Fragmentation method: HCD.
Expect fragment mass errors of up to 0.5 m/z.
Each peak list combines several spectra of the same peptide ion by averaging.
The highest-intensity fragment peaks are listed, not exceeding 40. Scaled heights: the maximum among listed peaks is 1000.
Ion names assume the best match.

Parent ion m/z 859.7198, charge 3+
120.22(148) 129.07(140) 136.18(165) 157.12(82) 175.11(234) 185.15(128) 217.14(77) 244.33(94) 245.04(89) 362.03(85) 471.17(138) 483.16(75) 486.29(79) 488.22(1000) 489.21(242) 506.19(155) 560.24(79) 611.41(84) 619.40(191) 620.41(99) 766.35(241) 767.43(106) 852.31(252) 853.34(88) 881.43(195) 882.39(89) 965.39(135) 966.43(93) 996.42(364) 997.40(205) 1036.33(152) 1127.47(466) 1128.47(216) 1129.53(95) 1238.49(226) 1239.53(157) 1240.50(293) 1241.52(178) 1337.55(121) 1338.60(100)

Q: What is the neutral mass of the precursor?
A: Computed: 2576.138 Da. Method: (m/z − 1.00728) × 3.

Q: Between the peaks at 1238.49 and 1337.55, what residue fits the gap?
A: They sit 99.06 apart, and that matches valine (V) (residue mass 99.07).

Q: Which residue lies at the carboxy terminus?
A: It is arginine (R).

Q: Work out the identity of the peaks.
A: y1 +R 175.11, y3 +W(+15.99)E 506.19, y4 +L 619.40, y5 +F 766.35, y6 +D 881.43, y7 +D 996.42, y8 +M 1127.47, y9 +L 1240.50, b6 560.24, b7²⁺ +Y 362.03, b8 +E 852.31, b9 +L 965.39, b9²⁺ 483.16, b12 +ASD 1238.49, b13 +V 1337.55, y1-H2O 157.12, y3-H2O 488.22, a3 245.04, b19²⁺ or b10 1036.33, F immonium 120.22, Y immonium 136.18, y4 M+1 620.41, y5 M+1 767.43, b8 M+1 853.34, y6 M+1 882.39, b9 M+1 966.43, y7 M+1 997.40, y8 M+1 1128.47, b12 M+1 1239.53, y9 M+1 1241.52, b13 M+1 1338.60

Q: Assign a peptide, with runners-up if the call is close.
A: SKGDGDYELASDVLMDDFLW(+15.99)ER
Confidence: 0.99

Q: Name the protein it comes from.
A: Malate dehydrogenase [NADP], chloroplastic (P15719), residues 373 to 394.

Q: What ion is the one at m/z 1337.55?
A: Ion b13 is the peak at m/z 1337.55: the first 13 residues (SKGDGDYELASDV), charge 1+.

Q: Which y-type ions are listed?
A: y1, y3, y4, y5, y6, y7, y8 and y9.

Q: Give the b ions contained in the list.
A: b6, b7, b8, b9, b12 and b13.